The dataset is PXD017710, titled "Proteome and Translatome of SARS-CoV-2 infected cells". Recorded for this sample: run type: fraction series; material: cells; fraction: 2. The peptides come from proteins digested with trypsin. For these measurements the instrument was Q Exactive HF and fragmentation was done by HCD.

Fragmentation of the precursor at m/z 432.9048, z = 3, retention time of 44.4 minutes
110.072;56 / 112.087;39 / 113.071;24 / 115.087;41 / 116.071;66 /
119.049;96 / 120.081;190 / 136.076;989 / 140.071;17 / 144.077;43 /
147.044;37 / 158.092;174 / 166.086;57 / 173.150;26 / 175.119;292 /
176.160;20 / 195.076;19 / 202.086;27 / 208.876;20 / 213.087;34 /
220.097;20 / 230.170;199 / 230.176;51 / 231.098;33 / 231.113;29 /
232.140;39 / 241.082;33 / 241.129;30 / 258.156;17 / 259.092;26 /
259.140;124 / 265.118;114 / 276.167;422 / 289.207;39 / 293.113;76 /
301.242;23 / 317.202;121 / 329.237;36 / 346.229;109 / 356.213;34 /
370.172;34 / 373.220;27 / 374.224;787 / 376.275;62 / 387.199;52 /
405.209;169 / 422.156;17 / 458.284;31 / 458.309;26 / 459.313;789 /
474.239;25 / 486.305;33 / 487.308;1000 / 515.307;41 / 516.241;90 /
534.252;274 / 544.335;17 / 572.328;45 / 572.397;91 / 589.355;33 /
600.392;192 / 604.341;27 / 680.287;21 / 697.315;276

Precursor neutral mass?
1295.693 Da, i.e. (m/z − 1.00728) × 3.

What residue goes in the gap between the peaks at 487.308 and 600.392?
With a residue mass of 113.084, leucine or isoleucine (L/I) matches the gap of 113.084.

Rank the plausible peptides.
(+229.16)-SGLIYEETR (secure, 99%)

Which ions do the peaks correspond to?
487.308 is b3; 136.076 is Imm-Y; 459.313 is a3; 374.224 is b2; 276.167 is y2; 175.119 is y1; 697.315 is y5; 534.252 is y4; 230.170 is cleaved tag; 600.392 is b4; 158.092 is y1-NH3; 405.209 is y3; 259.140 is y2-NH3; 317.202 is b1; 265.118 is int YE-CO; 346.229 is a2; 572.397 is a4; 516.241 is y4-H2O; 293.113 is int YE; 387.199 is y3-H2O; 112.087 is Imm-R-NH3; 289.207 is a1; 356.213 is b2-H2O; 213.087 is int ET-H2O; 231.098 is int ET; 241.082 is int EE-H2O; 259.092 is int EE; 680.287 is y5-NH3; 422.156 is int YEE; 258.156 is y2-H2O

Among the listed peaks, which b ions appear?
b1, b2, b3 and b4.

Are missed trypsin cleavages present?
No missed sites.

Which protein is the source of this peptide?
Histone H4 (H4C1, P62805), residues 48 to 56.